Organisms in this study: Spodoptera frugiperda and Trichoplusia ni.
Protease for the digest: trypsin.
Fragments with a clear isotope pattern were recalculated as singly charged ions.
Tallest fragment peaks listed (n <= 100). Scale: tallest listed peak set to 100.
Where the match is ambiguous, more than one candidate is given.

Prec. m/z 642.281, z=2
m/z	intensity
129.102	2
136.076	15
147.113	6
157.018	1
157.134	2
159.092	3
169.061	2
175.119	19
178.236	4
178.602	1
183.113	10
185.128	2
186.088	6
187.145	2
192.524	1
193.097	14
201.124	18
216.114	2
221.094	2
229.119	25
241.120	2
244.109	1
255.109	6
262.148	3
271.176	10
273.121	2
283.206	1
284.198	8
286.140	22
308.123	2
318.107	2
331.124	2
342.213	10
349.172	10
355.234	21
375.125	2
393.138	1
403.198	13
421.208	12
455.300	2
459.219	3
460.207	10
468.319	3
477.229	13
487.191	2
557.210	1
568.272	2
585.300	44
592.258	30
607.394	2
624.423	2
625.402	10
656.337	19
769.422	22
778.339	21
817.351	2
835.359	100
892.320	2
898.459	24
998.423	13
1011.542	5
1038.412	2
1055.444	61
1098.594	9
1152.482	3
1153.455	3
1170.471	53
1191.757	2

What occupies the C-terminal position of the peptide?
Lysine [K].

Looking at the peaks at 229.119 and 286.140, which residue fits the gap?
A residue mass of 57.021, that of glycine (G), matches the observed gap of 57.021.

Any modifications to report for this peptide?
Modified: yes (deamidation on N2).

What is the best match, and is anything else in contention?
LN(+0.98)GYGWDQSDK (confident, 99%)

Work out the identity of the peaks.
y1-H2O 129.102, imm. Y 136.076, y1 147.113, imm. W 159.092, internal-GY-CO 193.097, a2 201.124, internal-GW-CO 216.114, internal-GY 221.094, b2 229.119, internal-GW 244.109, b3 286.140, internal-DQS 331.124, y3 349.172, internal-N(+0.98)GYG 393.138, y4-H2O 459.219, y4-NH3 460.207, y4 477.229, internal-GWDQ 487.191, y5 592.258, y6 778.339, y7-H2O 817.351, y7 835.359, y8 998.423, y9-NH3 1038.412, y9 1055.444, y10 1170.471

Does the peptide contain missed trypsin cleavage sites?
The peptide contains none.

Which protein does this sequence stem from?
Calcyclin-binding protein (LOC118271747, A0A2H1X061, Spodoptera frugiperda), residues 76 to 86; it is shared, with other genes numbering 1.

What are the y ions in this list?
y1, y3, y4, y5, y6, y7, y8, y9 and y10.

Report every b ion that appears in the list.
b2 and b3.